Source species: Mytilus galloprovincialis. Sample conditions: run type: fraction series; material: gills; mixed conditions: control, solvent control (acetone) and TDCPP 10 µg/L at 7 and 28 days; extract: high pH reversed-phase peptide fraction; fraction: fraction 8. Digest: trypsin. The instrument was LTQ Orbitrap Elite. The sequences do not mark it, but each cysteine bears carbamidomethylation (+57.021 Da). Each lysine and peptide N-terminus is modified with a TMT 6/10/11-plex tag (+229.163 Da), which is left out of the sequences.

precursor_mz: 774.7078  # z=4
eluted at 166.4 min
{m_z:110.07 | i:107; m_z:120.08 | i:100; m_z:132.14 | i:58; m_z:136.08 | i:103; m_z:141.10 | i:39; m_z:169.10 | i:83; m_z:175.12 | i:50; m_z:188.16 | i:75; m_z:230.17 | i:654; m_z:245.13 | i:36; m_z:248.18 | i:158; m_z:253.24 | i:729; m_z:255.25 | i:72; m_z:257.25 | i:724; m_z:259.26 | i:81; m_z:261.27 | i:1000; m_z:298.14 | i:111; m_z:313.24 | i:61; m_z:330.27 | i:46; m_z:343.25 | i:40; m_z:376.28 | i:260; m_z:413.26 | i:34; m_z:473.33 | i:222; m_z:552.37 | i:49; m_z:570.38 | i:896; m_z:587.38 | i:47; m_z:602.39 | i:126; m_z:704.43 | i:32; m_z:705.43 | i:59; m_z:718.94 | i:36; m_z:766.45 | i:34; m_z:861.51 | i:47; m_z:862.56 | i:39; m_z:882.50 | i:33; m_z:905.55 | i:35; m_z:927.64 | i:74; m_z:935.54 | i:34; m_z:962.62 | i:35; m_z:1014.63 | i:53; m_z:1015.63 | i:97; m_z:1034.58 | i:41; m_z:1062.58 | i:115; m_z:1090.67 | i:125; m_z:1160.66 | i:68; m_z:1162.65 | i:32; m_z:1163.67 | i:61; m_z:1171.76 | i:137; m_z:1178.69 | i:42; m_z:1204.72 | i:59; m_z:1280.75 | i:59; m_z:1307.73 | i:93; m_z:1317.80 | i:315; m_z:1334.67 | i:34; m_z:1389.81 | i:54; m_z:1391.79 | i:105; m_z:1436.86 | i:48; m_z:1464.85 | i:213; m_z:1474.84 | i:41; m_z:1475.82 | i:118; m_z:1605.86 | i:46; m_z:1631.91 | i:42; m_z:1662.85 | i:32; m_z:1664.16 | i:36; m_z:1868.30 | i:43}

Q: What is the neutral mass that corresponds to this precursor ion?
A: 3094.802 Da [(m/z − 1.00728) × 4].

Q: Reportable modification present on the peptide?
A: Nope.

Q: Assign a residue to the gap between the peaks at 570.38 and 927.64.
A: The gap equals 357.26 and corresponds to lysine (K) with a TMT 6/10/11-plex tag, which has a residue mass of 357.26.

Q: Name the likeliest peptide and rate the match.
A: GAFKVEINFPAEYPFKPPK 99%

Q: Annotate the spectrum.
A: 120.08 = imm. F, 136.08 = imm. Y, 230.17 = intact tag, 298.14 = PAE internal, 376.28 = y1, 473.33 = y2, 552.37 = y3-H2O, 570.38 = y3, 602.39 = PFK internal, 862.56 = b4, 927.64 = y4, 1090.67 = b6, 1171.76 = y6, 1317.80 = b8, 1436.86 = a9, 1464.85 = b9

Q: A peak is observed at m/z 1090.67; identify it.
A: Ion: b6. m/z: 1090.67. Corresponds to the first 6 residues (GAFKVE), charge 1+.